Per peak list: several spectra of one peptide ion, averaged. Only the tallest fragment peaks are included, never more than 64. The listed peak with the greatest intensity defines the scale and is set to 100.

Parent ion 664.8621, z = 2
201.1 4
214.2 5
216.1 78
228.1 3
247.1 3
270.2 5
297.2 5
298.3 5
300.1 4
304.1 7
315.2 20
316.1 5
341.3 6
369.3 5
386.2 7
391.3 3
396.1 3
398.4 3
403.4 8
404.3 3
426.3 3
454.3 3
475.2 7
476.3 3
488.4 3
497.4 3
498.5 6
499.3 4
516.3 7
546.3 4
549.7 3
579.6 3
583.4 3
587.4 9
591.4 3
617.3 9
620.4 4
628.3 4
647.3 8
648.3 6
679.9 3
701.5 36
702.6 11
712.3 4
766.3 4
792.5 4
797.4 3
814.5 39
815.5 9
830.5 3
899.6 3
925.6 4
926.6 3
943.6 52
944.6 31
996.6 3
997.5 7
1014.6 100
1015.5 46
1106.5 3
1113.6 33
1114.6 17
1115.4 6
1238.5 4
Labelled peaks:
y2	304.1
y3	403.4
y4	516.3
y5	587.4
y6	701.5
y7	814.5
y8	943.6
y9	1014.6
y10	1113.6
b2	216.1
b3	315.2
b6	628.3
y7-NH3	797.4
y8-H2O	925.6
y9-H2O	996.6
b3-H2O	297.2
b4-NH3	369.3
b5-H2O	497.4
y3 13C	404.3
y6 13C	702.6
y7 13C	815.5
y8 13C	944.6
y9 13C	1015.5
y10 13C	1114.6
Proposed sequence: TNVAELNALVER
Est. probability: 99%
Competing matches: n/a
Formula: C56H97N17O20 | Bond coverage: 9 of 11 | Protein: Bifunctional aldehyde-alcohol dehydrogenase AdhE (adhE, P0A9Q7) | Residues: 4-15 | Residues whose order the peaks leave open: T1-N2, E11-R12

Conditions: The biological material was derived from Escherichia coli. How were the ions fragmented? By HCD. Fragment masses are of low resolution, good to about 0.5 m/z.